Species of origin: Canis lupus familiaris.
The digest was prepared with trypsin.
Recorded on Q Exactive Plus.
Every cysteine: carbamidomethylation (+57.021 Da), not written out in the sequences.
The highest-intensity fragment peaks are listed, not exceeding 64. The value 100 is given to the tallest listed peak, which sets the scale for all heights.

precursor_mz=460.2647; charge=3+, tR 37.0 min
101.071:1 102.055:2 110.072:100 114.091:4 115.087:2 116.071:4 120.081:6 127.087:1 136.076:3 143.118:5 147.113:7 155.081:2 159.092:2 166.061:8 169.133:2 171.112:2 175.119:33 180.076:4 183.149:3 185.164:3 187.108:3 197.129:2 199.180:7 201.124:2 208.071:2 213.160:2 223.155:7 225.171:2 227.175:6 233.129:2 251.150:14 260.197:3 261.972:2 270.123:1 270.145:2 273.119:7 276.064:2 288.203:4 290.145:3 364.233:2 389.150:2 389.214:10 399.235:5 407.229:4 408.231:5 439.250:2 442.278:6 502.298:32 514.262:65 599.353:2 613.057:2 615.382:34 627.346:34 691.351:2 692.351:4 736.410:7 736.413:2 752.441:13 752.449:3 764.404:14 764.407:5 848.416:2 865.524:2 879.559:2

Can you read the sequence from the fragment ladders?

From precursor m/z 460.2647 and charge 3+, the neutral mass comes to 1377.772 Da.

Reading from the C-terminal end, the y series starts at water plus a proton (19.018):
y1 175.119: +156.101 = R
y2 290.145: +115.026 = D
y3 389.214: +99.069 = V
y4 502.298: +113.084 = L/I
y5 615.382: +113.084 = L/I
y6 752.441: +137.059 = H
y7 865.524: +113.083 = L/I
Delta (MH+ - last y): 513.26 = an open gap

We read the b series from the N-terminus, starting from a proton (1.007):
b 399.235: +398.228 = an open gap
b 514.262: +115.027 = D
b 627.346: +113.084 = L/I
b 764.404: +137.058 = H

So far the sequence reads [398.228]DLHLLVDR, with masses in place of the unread parts. Read L as L or I.

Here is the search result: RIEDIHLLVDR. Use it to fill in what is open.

Gap 398.228 -> RIE (398.228)
Peptide mass: 1377.773 Da (calculated).

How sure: confident, 99%
What each peak is:
175.119 y(1) +R
290.145 y(2) +D
389.214 y(3) +V
502.298 y(4) +L
615.382 y(5) +L
752.441 y(6) +H
865.524 y(7) +I
408.231 y(10)^3+ +IED
399.235 b(3) +RIE
514.262 b(4) +D
627.346 b(5) +I
764.404 b(6) +H
439.250 b(7)^2+ +L
273.119 y(2)-17
127.087 b(2)-17^2+
599.353 a(5)
736.410 a(6)
185.164 LV-28 internal
199.180 LL-28 internal
213.160 LV internal
223.155 IH-28 internal
227.175 LL internal
251.150 IH internal
364.233 IHL internal
102.055 imm(E)
110.072 imm(H)